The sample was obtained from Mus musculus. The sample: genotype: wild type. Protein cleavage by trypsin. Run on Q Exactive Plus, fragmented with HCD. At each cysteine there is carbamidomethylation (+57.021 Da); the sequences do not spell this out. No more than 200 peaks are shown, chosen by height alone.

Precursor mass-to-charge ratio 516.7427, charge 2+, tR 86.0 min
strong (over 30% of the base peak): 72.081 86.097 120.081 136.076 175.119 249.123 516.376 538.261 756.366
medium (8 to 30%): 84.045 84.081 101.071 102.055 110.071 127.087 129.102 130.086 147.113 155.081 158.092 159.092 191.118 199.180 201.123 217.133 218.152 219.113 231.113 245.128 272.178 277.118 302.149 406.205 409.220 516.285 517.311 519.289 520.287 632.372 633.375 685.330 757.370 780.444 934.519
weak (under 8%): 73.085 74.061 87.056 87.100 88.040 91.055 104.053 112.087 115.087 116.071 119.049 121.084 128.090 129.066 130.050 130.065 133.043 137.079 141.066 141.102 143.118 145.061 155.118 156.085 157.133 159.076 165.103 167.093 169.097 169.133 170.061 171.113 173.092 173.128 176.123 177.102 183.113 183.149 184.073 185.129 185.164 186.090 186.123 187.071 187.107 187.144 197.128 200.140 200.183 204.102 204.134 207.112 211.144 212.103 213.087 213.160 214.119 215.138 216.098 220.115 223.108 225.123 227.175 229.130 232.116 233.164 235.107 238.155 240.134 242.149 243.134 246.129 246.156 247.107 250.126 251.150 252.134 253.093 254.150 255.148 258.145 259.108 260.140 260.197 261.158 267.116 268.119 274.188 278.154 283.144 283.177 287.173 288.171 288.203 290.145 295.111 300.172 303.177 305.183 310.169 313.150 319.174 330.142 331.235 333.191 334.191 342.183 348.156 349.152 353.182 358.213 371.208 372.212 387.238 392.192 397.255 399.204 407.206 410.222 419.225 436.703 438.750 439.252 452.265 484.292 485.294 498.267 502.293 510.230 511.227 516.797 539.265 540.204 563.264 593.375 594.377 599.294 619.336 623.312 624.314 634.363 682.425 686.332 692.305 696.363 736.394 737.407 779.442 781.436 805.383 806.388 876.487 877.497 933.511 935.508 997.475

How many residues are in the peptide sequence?
The peptide has 8 residues.

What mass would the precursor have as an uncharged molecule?
That works out to 1031.471 Da: (m/z − 1.00728) × 2.

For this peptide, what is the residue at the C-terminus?
It is arginine (R).

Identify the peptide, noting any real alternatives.
  EFAFEYAR, 0.99

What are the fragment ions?
Imm-E-H2O 84.045
a1 102.055
Imm-R-NH3 112.087
Imm-F 120.081
Imm-F isotope 121.084
Imm-Y 136.076
Imm-Y isotope 137.079
y1-NH3 158.092
y1 175.119
y1 isotope 176.123
y2-NH3 229.130
y2 246.156
a2 249.123
a2 isotope 250.126
b2-H2O 259.108
b2 277.118
b3-H2O 330.142
b3 348.156
y3-NH3 392.192
y3 409.220
y3 isotope 410.222
y4 538.261
y4 isotope 539.265
y5 685.330
y5 isotope 686.332
y6 756.366
y6 isotope 757.370

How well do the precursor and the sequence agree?
From the calculated m/z, 516.7429, an error of -0.4 ppm follows.

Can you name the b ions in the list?
b2 and b3.

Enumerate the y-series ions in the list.
y1, y2, y3, y4, y5 and y6.

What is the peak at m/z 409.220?
The peak at m/z 409.220 is y3: the last 3 residues (YAR), charge 1+.